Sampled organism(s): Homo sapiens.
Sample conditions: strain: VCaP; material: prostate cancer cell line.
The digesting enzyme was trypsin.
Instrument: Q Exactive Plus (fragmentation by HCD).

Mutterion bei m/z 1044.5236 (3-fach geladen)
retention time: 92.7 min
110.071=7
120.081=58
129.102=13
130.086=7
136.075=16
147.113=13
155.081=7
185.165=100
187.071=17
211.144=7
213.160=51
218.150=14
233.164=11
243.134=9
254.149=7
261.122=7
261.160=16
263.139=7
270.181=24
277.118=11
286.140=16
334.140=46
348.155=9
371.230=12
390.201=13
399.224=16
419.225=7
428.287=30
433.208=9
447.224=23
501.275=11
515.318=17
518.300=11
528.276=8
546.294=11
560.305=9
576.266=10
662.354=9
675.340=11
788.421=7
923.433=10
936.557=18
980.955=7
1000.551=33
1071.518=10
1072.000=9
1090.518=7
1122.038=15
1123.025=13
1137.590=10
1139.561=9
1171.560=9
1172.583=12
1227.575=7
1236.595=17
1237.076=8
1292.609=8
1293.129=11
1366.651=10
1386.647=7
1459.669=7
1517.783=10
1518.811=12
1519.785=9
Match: LVGEFLEVTCINPTFICDHPQIM(ox)SPLAK (secure)
Elemental formula: C141H223N33O41S3
Theoretical neutral mass: 3130.5541 Da
Intensity explained: 69%
Bonds covered: 11 of 27
Organism: Homo sapiens
Order taken from the database: L1-V2, L6-E7, V8-H19, P20-I22, P25-L26
Assigned peaks:
110.071=7 [immonium H]
120.081=58 [immonium F]
129.102=13 [y1-H2O]
130.086=7 [y1-NH3]
136.075=16 [none]
147.113=13 [y1]
155.081=7 [none]
185.165=100 [a2]
187.071=17 [GE internal]
211.144=7 [PL internal]
213.160=51 [b2]
218.150=14 [y2]
233.164=11 [FL-CO internal]
243.134=9 [LE internal]
254.149=7 [none]
261.122=7 [none]
261.160=16 [FL internal]
263.139=7 [none]
270.181=24 [b3]
277.118=11 [EF internal]
286.140=16 [VGE internal]
334.140=46 [GEF internal]
348.155=9 [none]
371.230=12 [a4]
390.201=13 [EFL internal]
399.224=16 [b4]
419.225=7 [none]
428.287=30 [y4]
433.208=9 [VGEF internal]
447.224=23 [GEFL internal]
501.275=11 [none]
515.318=17 [y5]
518.300=11 [a5]
528.276=8 [b5-H2O]
546.294=11 [b5]
560.305=9 [y10-H2O^2+]
576.266=10 [none]
662.354=9 [y6]
675.340=11 [none]
788.421=7 [b7]
923.433=10 [none]
936.557=18 [y9-CH4SO]
980.955=7 [none]
1000.551=33 [y9]
1071.518=10 [none]
1072.000=9 [none]
1090.518=7 [none]
1122.038=15 [none]
1123.025=13 [none]
1137.590=10 [none]
1139.561=9 [none]
1171.560=9 [none]
1172.583=12 [y21^2+]
1227.575=7 [none]
1236.595=17 [none]
1237.076=8 [none]
1292.609=8 [none]
1293.129=11 [none]
1366.651=10 [none]
1386.647=7 [none]
1459.669=7 [none]
1517.783=10 [none]
1518.811=12 [none]
1519.785=9 [none]